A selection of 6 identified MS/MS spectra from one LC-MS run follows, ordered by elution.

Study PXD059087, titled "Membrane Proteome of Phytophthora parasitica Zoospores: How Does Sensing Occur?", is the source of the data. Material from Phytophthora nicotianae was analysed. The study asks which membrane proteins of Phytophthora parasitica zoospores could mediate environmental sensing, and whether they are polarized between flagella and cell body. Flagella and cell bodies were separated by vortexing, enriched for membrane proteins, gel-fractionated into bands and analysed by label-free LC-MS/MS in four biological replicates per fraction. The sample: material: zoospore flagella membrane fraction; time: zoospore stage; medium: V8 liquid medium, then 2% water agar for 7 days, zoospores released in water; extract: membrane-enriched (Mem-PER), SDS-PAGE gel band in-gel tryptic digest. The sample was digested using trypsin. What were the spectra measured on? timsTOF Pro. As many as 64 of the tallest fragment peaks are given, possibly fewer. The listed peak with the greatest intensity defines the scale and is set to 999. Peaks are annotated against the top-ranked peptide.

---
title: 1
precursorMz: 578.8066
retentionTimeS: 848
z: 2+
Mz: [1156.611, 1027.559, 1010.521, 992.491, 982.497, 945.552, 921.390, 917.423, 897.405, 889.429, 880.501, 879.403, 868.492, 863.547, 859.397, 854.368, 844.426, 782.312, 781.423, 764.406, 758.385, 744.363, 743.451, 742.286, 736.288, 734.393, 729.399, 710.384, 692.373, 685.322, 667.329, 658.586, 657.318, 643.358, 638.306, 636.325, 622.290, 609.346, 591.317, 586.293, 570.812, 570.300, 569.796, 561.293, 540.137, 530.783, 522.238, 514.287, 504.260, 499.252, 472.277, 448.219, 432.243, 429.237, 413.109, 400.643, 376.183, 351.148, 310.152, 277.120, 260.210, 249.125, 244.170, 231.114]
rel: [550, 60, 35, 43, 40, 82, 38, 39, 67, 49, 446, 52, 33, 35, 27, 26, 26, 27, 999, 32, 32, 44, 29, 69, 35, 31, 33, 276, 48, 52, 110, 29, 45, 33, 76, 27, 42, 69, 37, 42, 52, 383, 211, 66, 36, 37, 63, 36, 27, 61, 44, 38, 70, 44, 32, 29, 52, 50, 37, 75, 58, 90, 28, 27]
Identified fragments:
ion	m/z
y4	472.277
y5	609.346
y6	710.384
y7	781.423
y8	880.501
y9	1027.559
y9²⁺	514.287
b2	277.120
b3	376.183
b6	685.322
b8	897.405
y5-H2O	591.317
y6-H2O	692.373
y7-NH3	764.406
y8-NH3²⁺	432.243
y9-NH3	1010.521
b6-H2O	667.329
b8-H2O	879.403
b9-H2O	992.491
a2	249.125
precursor-H2O²⁺	569.796
precursor-NH3²⁺	570.300
internal ATH	310.152
Call: EFVATHPDLK (prob. 99%)
Monoisotopic mass: 1155.5924 Da; Backbone bonds with an ion: 7 of 9

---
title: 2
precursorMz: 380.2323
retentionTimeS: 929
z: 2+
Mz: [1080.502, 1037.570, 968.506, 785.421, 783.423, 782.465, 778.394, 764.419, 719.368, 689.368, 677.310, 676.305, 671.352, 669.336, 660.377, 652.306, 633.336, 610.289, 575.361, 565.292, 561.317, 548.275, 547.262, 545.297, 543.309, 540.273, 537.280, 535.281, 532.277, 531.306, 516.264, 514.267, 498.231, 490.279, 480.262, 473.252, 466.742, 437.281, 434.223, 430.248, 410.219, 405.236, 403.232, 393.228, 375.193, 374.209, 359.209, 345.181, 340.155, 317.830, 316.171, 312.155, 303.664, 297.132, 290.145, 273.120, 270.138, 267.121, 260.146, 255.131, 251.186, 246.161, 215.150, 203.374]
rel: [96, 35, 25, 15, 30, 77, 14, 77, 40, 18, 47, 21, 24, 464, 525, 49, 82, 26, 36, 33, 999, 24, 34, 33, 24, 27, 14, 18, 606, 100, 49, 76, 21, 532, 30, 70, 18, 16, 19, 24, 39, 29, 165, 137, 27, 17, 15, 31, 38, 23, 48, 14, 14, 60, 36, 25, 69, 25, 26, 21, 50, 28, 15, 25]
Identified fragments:
ion	m/z
y3	393.228
y4	490.279
y5	561.317
y6	660.377
y4-NH3	473.252
Call: VVAPFAR (prob. 95%)
Monoisotopic mass: 758.4439 Da; Backbone bonds with an ion: 4 of 6

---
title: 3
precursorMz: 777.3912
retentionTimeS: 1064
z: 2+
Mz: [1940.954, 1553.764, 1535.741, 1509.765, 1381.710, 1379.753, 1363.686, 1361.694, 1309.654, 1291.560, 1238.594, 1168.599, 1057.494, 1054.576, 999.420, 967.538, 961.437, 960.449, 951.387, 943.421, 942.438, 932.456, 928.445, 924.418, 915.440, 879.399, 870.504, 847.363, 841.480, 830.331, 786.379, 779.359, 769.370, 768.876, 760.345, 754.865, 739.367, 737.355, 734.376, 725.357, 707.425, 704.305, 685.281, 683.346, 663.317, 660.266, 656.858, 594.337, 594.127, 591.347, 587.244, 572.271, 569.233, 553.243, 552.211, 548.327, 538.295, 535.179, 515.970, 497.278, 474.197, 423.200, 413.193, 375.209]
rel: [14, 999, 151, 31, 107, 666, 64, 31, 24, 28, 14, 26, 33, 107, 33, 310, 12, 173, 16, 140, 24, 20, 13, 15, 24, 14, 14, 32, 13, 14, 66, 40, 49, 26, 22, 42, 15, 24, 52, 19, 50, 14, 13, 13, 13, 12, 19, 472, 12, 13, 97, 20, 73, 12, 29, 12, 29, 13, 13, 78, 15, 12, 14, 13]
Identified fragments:
ion	m/z
y5	497.278
y6	594.337
y7	707.425
y9	967.538
y10	1054.576
y11	1168.599
b6	587.244
b8	847.363
b9	960.449
b10	1057.494
y13-H2O	1361.694
y14-NH3²⁺	725.357
b6-H2O	569.233
b8-NH3	830.331
b9-H2O	942.438
b9-NH3	943.421
a9	932.456
precursor-NH3²⁺	768.876
Call: SSPNNSPYLPPPAGR (prob. 90%)
Monoisotopic mass: 1552.7634 Da; Backbone bonds with an ion: 6 of 14

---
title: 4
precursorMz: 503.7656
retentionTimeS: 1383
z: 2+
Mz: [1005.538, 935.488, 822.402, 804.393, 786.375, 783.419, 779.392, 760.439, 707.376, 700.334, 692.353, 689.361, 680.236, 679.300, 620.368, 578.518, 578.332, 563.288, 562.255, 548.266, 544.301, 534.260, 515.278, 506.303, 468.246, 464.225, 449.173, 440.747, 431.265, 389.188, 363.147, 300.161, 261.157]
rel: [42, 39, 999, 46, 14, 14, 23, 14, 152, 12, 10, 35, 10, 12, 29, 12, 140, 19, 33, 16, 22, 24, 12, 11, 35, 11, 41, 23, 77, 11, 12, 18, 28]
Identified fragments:
ion	m/z
y2	261.157
y4	431.265
y5	578.332
y6	707.376
y7	822.402
y8	935.488
y8²⁺	468.246
y6-H2O	689.361
y7-H2O	804.393
Call: ALDEFGLNK (prob. 99%)
Monoisotopic mass: 1005.5131 Da; Backbone bonds with an ion: 6 of 8

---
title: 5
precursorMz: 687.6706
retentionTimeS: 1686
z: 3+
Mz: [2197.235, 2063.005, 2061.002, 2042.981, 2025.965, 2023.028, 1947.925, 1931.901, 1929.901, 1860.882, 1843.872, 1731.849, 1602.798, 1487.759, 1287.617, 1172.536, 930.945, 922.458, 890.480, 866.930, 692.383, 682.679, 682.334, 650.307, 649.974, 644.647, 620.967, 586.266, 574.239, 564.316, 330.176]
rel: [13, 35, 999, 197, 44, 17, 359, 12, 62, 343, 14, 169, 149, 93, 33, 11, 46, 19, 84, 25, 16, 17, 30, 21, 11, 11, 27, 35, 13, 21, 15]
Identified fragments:
ion	m/z
y5	564.316
y6	692.383
y8	890.480
y13	1487.759
y14	1602.798
y15	1731.849
y16	1860.882
y16²⁺	930.945
y16³⁺	620.967
y17	1947.925
y17³⁺	649.974
b5	574.239
b10²⁺	586.266
y16-NH3	1843.872
y17-H2O	1929.901
precursor	2061.002
y17³⁺ M+1	650.307
Call: LSEEDISHIM(+15.99)PTQGFNVK (prob. 90%)
Monoisotopic mass: 2059.9885 Da; Backbone bonds with an ion: 8 of 17; Species: Phytophthora nicotianae

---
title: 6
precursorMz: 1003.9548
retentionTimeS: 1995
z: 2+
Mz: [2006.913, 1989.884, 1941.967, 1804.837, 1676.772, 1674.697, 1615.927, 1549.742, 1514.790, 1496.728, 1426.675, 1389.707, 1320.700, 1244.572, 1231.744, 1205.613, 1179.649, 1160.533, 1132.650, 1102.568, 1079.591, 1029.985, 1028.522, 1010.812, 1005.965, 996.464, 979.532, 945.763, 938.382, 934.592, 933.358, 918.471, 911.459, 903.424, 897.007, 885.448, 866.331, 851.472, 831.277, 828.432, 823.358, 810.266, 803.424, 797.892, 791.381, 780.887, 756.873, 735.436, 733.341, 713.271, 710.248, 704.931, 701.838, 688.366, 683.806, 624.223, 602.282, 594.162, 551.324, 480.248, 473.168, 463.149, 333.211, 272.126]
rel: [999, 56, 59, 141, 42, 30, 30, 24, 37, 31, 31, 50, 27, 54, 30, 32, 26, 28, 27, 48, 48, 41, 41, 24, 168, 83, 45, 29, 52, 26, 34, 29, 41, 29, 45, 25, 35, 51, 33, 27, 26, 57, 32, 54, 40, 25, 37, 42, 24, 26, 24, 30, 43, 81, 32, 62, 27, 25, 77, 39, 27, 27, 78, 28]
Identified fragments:
ion	m/z
y3	333.211
y5	551.324
y7	735.436
y9	979.532
y11	1179.649
y14²⁺	756.873
y16	1804.837
b5	624.223
b15	1674.697
b7-H2O	810.266
precursor	2006.913
Call: SDYEEGM(+15.99)TVEDALAFSVK (prob. 90%)
Monoisotopic mass: 2005.8827 Da; Backbone bonds with an ion: 8 of 17